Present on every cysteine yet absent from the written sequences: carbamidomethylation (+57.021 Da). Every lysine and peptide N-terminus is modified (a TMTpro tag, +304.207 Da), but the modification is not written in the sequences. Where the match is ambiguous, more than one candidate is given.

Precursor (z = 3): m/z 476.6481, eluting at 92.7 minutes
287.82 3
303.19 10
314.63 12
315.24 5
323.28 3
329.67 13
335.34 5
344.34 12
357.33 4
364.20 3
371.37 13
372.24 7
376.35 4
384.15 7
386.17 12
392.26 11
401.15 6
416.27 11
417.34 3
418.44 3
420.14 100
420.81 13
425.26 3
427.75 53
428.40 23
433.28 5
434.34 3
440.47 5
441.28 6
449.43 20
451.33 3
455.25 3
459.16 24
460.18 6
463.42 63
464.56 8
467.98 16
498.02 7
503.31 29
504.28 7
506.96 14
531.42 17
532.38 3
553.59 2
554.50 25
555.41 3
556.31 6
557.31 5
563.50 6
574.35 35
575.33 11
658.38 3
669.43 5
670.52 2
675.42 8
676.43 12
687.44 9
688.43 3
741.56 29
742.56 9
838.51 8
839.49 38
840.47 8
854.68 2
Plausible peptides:
- ILPLLASLQR (prob. 99%)
Chemical formula: C60[13C]7H119N15[15N]2O16
Share of listed intensity explained: 46%
Source protein: Lysine-specific demethylase 5B (KDM5B, Q9UGL1)
Taxon: Homo sapiens
Stretches of unproven order: I1-L2, P3-L4, Q9-R10
Ions assigned: 303.19 [y2+], 416.27 [y3+], 503.31 [y4+], 574.35 [y5+], 287.82 [y5++], 687.44 [y6+], 344.34 [y6++], 449.43 [y8++], 531.42 [b2+], 741.56 [b4+], 854.68 [b5+], 427.75 [b5++], 463.42 [b6++], 506.96 [b7++], 554.50 [b8-H2O++], 417.34 [y3+ 13C], 504.28 [y4+ 13C], 532.38 [b2+ 13C], 575.33 [y5+ 13C], 688.43 [y6+ 13C], 742.56 [b4+ 13C]

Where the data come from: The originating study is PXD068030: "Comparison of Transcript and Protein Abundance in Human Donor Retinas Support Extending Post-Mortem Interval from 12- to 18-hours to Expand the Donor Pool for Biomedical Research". The material is from Homo sapiens. Recorded for this sample: material: retina (macular punch inferior to fovea); mixed in multiplex: post-mortem interval 12 h and 18 h, 7 donors; fraction: high pH fraction 40% acetonitrile. Digest: trypsin. Tandem mass spectra were obtained on Orbitrap Eclipse by means of CID fragmentation. MS2 resolution: low (0.5 m/z tolerance).